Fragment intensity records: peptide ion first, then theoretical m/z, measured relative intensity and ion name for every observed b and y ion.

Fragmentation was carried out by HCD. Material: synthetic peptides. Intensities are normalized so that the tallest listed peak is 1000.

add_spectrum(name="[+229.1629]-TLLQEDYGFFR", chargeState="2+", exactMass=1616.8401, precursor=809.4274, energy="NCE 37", mz_array=[175.119, 322.187, 331.218, 444.302, 469.256, 526.277, 557.386, 685.445, 689.341, 804.367, 814.487, 929.514, 933.410, 1061.469, 1092.578, 1149.599, 1174.553, 1287.637, 1296.667, 1443.736], intensity_array=[310, 60, 330, 340, 30, 70, 290, 170, 1000, 130, 110, 500, 70, 130, 60, 180, 170, 140, 60, 60], annotation=["y1", "y2", "b1", "b2", "y3", "y4", "b3", "b4", "y5", "y6", "b5", "b6", "y7", "y8", "b7", "b8", "y9", "y10", "b9", "b10"])

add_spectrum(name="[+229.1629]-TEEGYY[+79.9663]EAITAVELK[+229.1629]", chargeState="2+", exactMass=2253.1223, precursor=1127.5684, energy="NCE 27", mz_array=[331.218, 376.276, 460.260, 489.360, 589.303, 618.402, 646.325, 717.471, 788.508, 809.388, 889.556, 1002.640, 1052.417, 1073.677, 1181.460, 1202.719, 1252.497, 1365.581, 1445.749, 1537.666, 1608.812, 1636.734, 1665.834, 1765.777, 1878.861], intensity_array=[270, 1000, 530, 670, 840, 690, 190, 340, 250, 240, 630, 160, 80, 180, 170, 90, 210, 320, 100, 120, 90, 190, 300, 120, 160], annotation=["b1", "y1", "b2", "y2", "b3", "y3", "b4", "y4", "y5", "b5", "y6", "y7", "b6", "y8", "b7", "y9", "b8", "b9", "y10", "b11", "y11", "b12", "y12", "b13", "b14"])

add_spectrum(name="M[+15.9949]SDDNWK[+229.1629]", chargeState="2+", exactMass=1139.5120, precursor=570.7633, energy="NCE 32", mz_array=[235.075, 350.102, 376.276, 465.129, 562.355, 579.172, 676.398, 791.425, 906.452, 993.484], intensity_array=[160, 80, 1000, 60, 480, 50, 250, 200, 220, 120], annotation=["b2", "b3", "y1", "b4", "y2", "b5", "y3", "y4", "y5", "y6"])

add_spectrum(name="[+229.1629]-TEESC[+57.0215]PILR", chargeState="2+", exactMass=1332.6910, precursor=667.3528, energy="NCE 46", mz_array=[175.119, 288.203, 331.218, 460.260, 498.340, 589.303, 676.335, 836.366, 874.445, 933.419, 1003.488], intensity_array=[1000, 120, 180, 370, 210, 550, 510, 440, 100, 50, 40], annotation=["y1", "y2", "b1", "b2", "y4", "b3", "b4", "b5", "y7", "b6", "y8"])